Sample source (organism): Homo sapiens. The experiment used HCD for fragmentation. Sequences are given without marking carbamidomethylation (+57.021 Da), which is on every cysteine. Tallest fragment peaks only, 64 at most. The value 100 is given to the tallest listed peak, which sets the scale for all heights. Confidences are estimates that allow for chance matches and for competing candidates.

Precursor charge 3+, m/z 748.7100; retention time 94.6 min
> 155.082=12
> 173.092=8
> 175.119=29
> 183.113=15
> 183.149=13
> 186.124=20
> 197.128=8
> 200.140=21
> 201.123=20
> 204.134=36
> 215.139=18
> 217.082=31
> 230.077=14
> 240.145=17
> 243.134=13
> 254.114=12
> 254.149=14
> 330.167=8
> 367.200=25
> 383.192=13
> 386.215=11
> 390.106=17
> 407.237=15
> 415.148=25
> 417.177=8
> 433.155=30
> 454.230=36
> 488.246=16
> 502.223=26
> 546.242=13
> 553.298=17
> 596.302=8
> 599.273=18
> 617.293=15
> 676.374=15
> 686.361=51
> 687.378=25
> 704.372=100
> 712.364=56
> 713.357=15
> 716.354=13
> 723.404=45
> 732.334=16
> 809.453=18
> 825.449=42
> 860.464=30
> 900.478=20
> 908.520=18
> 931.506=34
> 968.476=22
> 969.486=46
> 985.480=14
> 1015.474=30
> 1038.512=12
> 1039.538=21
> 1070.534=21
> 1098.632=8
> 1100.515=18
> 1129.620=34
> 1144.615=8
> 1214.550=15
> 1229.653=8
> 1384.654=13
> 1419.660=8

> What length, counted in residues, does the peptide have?
Residues: 22.

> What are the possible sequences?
{"KGDSGGPLLCN(deam)NVAHGIVSYGK": "good, 95%"}

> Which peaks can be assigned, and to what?
b2 at 186.124 | y2 at 204.134 | y3 at 367.200 | internal CN(deam)N at 390.106 | internal HGIV at 407.237 | y4 at 454.230 | b6 at 502.223 | y5 at 553.298 | b7 at 599.273 | b8 at 712.364 | y7 at 723.404 | b9 at 825.449 | y8 at 860.464 | y9 at 931.506 | b10 at 985.480 | b11 at 1100.515 | y11 at 1144.615 | b12 at 1214.550 | b14 at 1384.654 | y13 at 1419.660

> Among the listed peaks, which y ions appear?
y2, y3, y4, y5, y7, y8, y9, y11 and y13.